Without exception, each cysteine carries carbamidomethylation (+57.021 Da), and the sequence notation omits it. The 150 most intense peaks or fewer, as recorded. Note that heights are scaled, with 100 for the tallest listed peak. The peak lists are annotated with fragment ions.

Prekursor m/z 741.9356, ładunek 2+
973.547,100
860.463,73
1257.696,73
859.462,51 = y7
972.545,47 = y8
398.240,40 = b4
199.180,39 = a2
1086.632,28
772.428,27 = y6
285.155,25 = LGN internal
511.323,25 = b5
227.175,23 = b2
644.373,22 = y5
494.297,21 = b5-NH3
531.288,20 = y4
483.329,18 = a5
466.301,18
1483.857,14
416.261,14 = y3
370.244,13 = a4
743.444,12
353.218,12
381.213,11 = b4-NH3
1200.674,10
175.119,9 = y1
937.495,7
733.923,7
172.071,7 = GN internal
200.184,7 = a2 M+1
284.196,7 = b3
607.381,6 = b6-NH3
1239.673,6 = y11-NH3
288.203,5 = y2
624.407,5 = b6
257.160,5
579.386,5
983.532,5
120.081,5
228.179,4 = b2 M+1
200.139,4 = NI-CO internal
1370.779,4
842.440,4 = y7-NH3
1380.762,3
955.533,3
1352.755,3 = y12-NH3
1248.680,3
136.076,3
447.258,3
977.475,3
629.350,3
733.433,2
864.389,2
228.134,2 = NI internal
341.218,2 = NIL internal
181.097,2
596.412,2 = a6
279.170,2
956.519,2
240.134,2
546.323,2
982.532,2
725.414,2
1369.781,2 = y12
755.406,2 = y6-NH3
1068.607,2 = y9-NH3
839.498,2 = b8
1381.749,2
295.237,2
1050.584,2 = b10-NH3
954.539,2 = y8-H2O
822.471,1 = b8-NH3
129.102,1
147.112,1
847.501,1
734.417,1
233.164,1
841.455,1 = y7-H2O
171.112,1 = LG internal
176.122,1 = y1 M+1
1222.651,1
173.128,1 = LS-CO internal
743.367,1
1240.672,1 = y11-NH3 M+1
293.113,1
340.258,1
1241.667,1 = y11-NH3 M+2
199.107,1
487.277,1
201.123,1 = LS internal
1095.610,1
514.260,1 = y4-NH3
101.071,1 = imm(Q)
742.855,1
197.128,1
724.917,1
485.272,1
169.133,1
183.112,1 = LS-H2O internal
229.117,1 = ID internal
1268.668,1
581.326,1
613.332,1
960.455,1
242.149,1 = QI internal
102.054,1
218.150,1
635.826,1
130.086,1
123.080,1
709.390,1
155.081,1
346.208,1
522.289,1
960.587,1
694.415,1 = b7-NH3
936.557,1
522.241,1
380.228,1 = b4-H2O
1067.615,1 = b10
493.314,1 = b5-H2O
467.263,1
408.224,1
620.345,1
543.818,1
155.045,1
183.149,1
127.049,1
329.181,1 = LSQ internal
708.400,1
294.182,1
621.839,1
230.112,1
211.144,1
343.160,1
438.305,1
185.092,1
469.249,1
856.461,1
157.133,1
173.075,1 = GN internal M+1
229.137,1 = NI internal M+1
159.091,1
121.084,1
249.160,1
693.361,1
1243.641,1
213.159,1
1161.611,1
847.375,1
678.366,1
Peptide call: LLGNILSQIDQLR
Confidence: 99%
Other possibilities: none in contention
Modifications: none
Chemical formula: C65H115N19O20
Calculated mass: 1481.8566 Da
Error: +0.0 ppm
Explained intensity: 52%
Bonds covered: 12 of 12
Residues whose order the peaks leave open: none

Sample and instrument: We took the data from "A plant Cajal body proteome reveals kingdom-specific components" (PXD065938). Origin (species): Nicotiana benthamiana. Sample conditions: material: leaf nuclear fractions and isolated Cajal bodies; extract: fluorescence-activated sorted nuclei and particles, crosslink reversed; method: label-free, Orbitrap Exploris 480, top20 HCD; pooled peak list. Protease for the digest: trypsin. Charge deconvolution was applied to those fragments whose charge was readable.